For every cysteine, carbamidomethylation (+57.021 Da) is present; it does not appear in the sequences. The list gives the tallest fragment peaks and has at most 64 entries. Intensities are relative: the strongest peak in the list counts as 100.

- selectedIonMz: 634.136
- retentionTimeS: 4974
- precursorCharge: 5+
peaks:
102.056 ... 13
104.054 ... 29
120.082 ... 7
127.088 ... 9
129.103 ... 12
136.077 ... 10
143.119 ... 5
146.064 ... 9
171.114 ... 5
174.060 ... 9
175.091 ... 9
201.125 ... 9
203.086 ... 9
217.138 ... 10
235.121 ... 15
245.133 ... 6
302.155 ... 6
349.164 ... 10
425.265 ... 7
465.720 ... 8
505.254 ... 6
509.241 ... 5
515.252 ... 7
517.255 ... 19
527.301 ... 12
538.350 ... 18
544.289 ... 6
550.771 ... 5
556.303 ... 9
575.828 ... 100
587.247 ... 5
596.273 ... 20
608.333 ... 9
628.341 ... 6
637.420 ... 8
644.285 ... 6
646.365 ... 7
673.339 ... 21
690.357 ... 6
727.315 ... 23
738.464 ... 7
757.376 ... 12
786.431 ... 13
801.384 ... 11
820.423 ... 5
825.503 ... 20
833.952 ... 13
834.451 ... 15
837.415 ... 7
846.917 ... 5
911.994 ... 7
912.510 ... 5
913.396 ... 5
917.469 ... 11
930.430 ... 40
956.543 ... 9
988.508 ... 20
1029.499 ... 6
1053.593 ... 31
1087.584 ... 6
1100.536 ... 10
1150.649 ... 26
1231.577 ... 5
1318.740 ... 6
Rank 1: [Acetyl]-MLKEEQEVAMLGVPHNPAPPMSTVIHIR (0.99)
Backbone bonds with an ion: 18 of 27
Source protein: Interferon-induced transmembrane protein 2 (IFITM2, Q01629)
Residues: 21-48
Species: Homo sapiens
Observed mass: 3165.644 Da
Order not shown by the fragments: L2-E4, E5-Q6, G12-V13, P14-N16, P17-A18, H26-R28
Peak labels: [(425.265, "y3+"), (538.350, "y4+"), (637.420, "y5+"), (738.464, "y6+"), (825.503, "y7+"), (956.543, "y8+"), (1053.593, "y9+"), (527.301, "y9++"), (1150.649, "y10+"), (575.828, "y10++"), (1318.740, "y12+"), (833.952, "y15++"), (556.303, "y15+++"), (911.994, "y17++"), (608.333, "y17+++"), (174.060, "b1+"), (544.289, "b4+"), (801.384, "b6+"), (930.430, "b7+"), (465.720, "b7++"), (1029.499, "b8+"), (515.252, "b8++"), (1100.536, "b9+"), (550.771, "b9++"), (1231.577, "b10+"), (913.396, "b7-NH3+"), (146.064, "a1+"), (143.119, "internal-VA-CO"), (171.114, "internal-VA"), (175.091, "internal-AM-CO"), (201.125, "internal-TV"), (203.086, "internal-AM"), (217.138, "internal-ML-CO"), (235.121, "internal-PH"), (245.133, "internal-ML"), (302.155, "internal-VAM"), (349.164, "internal-PHN"), (517.255, "internal-PHNPA"), (102.056, "imm E"), (104.054, "imm M"), (834.451, "y15++ M+1")]

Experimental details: The sample comes from Homo sapiens. Sample conditions: extract: whole proteome; method: triplex SILAC (light/medium/heavy), basic reversed-phase fractionation, Q Exactive; silac mix: light DMSO, medium lenalidomide 1 uM, heavy lenalidomide 10 uM; fraction: 16. MS2 fragmentation method: HCD.